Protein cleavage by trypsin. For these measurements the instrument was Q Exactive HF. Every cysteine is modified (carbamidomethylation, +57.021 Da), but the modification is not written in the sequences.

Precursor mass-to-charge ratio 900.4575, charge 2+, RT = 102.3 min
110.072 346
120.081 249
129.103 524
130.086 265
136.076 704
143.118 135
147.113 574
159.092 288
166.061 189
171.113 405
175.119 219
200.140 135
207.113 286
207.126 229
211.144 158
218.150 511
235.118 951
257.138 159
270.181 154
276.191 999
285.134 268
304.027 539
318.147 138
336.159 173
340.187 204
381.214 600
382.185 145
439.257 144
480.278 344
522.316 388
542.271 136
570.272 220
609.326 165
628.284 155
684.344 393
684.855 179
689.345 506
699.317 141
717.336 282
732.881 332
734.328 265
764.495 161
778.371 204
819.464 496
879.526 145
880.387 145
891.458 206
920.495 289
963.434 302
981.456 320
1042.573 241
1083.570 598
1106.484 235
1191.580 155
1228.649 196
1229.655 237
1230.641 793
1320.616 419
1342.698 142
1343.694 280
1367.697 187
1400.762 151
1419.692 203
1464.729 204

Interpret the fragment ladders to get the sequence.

At charge 2+, a precursor m/z of 900.4575 gives a neutral mass of 1798.900 Da.

y series (read from the C-terminus; start 19.018, water plus a proton):
y1 147.113: +128.095 = K
y2 218.150: +71.037 = A
y3 381.214: +163.064 = Y
y4 480.278: +99.064 = V
y5 609.326: +129.048 = E
y7 819.464: +210.138 = possibly L/I + P (order not shown)
y8 920.495: +101.031 = T
y9 1083.570: +163.075 = Y
y10 1230.641: +147.071 = F
y11 1367.697: +137.056 = H
Last y ion to MH+: 432.21 = an unresolved gap

Start at 1.007 (a proton) and follow the b series from the N-terminus:
b ion 336.159: +335.152 = an unresolved gap
b ion 570.272: +234.113 = possibly A + Y, or F + S, or H + P (order not shown)
b ion 717.336: +147.064 = F
b ion 880.387: +163.051 = Y
b ion 1191.580: +311.193 = an unresolved gap
b ion 1320.616: +129.036 = E
b ion 1419.692: +99.076 = V
Mass difference, last b ion to MH+ minus H2O: 362.21 = an unresolved gap

Across the two ladders, b 336.159 to the complement of y 1367.697: 97.06 = P

Reading, N- to C-terminus: [gap 335.152]PHFYT[gap 210.138]EVYAK (unresolved stretches are given as masses).

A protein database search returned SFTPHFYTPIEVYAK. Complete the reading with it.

SFT weighs 335.148, for the gap of 335.152.
PI weighs 210.137, for the gap of 210.138.
Whole peptide: calculated 1798.893 Da, measured 1798.900.

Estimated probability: 0.99
Interpreted peaks: y1 at 147.113; y2 at 218.150; y3 at 381.214; y4 at 480.278; y5 at 609.326; y7 at 819.464; y8 at 920.495; y9 at 1083.570; y10 at 1230.641; y11 at 1367.697; y11^2 at 684.344; y12 at 1464.729; y12^2 at 732.881; b3 at 336.159; b5 at 570.272; b6 at 717.336; b7 at 880.387; b8 at 981.456; b10 at 1191.580; b11 at 1320.616; b12 at 1419.692; y1-H2O at 129.103; y1-NH3 at 130.086; y2-H2O at 200.140; b3-H2O at 318.147; b6-H2O at 699.317; b8-H2O at 963.434; a2 at 207.113; a5 at 542.271; a6 at 689.345; p-H2O^2 at 891.458; internal PH-CO at 207.126; internal PI at 211.144; internal PH at 235.118; internal HF-CO at 257.138; internal HF at 285.134; internal PIE at 340.187; internal PHF at 382.185; internal PIEV at 439.257; immonium H at 110.072; immonium F at 120.081; immonium Y at 136.076